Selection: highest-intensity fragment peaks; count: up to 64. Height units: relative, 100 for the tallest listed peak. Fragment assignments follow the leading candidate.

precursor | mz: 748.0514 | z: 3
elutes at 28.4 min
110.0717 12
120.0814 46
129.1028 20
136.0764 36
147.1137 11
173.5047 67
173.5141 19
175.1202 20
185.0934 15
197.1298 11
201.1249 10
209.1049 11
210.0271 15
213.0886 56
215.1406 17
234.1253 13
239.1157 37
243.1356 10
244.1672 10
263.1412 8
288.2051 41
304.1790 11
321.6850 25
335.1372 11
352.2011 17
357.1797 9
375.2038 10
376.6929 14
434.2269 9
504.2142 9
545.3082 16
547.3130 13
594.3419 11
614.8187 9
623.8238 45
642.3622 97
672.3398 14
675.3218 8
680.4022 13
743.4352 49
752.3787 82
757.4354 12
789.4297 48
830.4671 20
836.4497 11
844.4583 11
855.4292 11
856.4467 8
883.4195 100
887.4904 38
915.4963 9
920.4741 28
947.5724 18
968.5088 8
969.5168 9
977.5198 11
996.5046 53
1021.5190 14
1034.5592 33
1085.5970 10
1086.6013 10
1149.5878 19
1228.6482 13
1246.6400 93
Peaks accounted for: b8 at 883.42, y12 at 1246.64, b7 at 752.38, internal PD at 213.09, b9 at 996.50, y7 at 743.44, imm F at 120.08, y12^2+ at 623.82, y9 at 887.49, y10 at 1034.56, y8 at 830.47, y1-H2O at 129.10, y11 at 1149.59, internal IE-CO at 215.14, internal SP at 185.09, b7^2+ at 376.69, y5 at 547.31, imm H at 110.07, internal PV at 197.13, y1 at 147.11, b3-H2O at 304.18, a8 at 855.43, b2 at 209.10, internal IE at 243.14, y12-H2O^2+ at 614.82, y4 at 434.23, a9 13C at 969.52, internal PDFGS at 504.21, internal PFEGML at 675.32, a9 at 968.51
Top hit: HALPFEGMLPDFGSPVIEGTK (99%)
Modified residues: none | Calculated mass: 2241.1140 Da | Precursor error: +8.2 ppm | Matched intensity: 54% | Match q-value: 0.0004 | Source protein: Acetyl-CoA carboxylase (ACC1, Q00955) | Order taken from the database: H1-A2, L3-G7, P15-V16, E18-T20

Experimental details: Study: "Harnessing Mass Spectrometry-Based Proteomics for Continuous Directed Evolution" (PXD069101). This sample is of Saccharomyces cerevisiae origin. Sample details: method: nano C18 LC, Orbitrap Fusion DDA, label-free. The peptides come from proteins digested with trypsin. The spectra were recorded with HCD fragmentation.